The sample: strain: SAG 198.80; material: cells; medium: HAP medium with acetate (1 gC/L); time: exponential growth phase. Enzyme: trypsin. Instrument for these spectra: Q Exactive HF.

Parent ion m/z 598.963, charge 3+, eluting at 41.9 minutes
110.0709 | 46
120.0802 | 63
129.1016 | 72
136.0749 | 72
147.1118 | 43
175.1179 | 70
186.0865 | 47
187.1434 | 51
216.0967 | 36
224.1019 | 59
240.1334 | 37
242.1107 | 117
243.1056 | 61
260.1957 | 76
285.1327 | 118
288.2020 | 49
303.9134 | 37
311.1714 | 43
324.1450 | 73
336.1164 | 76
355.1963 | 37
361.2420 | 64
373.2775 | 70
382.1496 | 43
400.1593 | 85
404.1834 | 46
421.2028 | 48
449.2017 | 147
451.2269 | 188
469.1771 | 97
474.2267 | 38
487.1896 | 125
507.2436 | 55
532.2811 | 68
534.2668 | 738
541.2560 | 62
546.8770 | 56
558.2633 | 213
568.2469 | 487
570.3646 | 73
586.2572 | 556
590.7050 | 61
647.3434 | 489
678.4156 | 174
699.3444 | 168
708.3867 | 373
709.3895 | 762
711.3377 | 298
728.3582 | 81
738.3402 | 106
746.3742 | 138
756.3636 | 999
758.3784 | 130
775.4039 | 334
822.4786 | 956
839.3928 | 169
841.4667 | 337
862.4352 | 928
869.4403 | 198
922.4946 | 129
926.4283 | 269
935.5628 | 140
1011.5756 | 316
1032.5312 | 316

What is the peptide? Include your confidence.
HFDSVIGLSQLM(+15.99)FER
ID confidence: very strong, 99%

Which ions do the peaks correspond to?
* 110.0709 = H immonium
* 120.0802 = F immonium
* 175.1179 = y1
* 285.1327 = b2
* 382.1496 = b3-H2O
* 400.1593 = b3
* 449.2017 = FDSV internal
* 451.2269 = y3
* 469.1771 = b4-H2O
* 487.1896 = b4
* 534.2668 = y4-CH4SO
* 558.2633 = a5
* 568.2469 = b5-H2O
* 586.2572 = b5
* 647.3434 = y5-CH4SO
* 699.3444 = b6
* 711.3377 = y5
* 756.3636 = b7
* 775.4039 = y6-CH4SO
* 839.3928 = y6
* 862.4352 = y7-CH4SO
* 869.4403 = b8
* 926.4283 = y7

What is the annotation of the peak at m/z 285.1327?
The signal at m/z 285.1327 corresponds to b2, namely the first 2 residues (HF), charge 1+.

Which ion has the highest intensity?
m/z 756.3636 is identified as b7, representing the first 7 residues (HFDSVIG), charge 1+.

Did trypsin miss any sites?
Missed cleavages: none.